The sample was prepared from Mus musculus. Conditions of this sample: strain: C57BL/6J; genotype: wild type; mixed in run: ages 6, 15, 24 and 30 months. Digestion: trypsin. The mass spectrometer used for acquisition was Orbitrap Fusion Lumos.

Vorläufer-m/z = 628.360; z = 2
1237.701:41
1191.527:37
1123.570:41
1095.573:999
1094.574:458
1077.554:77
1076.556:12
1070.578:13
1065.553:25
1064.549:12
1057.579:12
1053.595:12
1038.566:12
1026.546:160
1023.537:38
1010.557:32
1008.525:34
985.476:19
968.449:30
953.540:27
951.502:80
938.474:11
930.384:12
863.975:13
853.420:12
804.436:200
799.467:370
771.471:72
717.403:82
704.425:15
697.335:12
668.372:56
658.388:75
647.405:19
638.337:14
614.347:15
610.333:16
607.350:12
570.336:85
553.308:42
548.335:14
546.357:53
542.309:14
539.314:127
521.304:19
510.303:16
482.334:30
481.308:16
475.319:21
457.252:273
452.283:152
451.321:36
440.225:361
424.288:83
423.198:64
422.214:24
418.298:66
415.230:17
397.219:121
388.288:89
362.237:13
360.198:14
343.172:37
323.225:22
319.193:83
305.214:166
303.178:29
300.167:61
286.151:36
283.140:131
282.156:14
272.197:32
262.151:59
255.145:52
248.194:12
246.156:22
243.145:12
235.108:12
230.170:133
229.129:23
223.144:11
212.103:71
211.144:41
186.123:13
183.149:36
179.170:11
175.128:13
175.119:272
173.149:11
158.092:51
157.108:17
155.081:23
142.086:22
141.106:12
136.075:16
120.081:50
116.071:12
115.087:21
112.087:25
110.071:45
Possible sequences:
1. [TMTpro]-FSFLPGGAR (high)
Elemental formula: C53[13C]7H91N13[15N]2O14 | Theoretical neutral mass: 1254.7045 Da | Explained intensity: 45% | Organism: Mus musculus | Stretches of unproven order: none
Fragment assignments: 175.119 -> y1 | 246.156 -> y2 | 303.178 -> y3 | 360.198 -> y4 | 457.252 -> y5 | 229.129 -> y5++ | 570.336 -> y6 | 717.403 -> y7 | 804.436 -> y8 | 452.283 -> b1 | 539.314 -> b2 | 799.467 -> b4 | 953.540 -> b6 | 1010.557 -> b7 | 157.108 -> y1-H2O | 158.092 -> y1-NH3 | 286.151 -> y3-NH3 | 343.172 -> y4-NH3 | 440.225 -> y5-NH3 | 553.308 -> y6-NH3 | 521.304 -> b2-H2O | 668.372 -> b3-H2O | 424.288 -> a1 | 658.388 -> a3 | 771.471 -> a4 | 212.103 -> internal-PGG | 283.140 -> internal-PGGA | 415.230 -> internal-FLPG | 112.087 -> imm R-NH3 | 120.081 -> imm F | 305.214 -> tag ion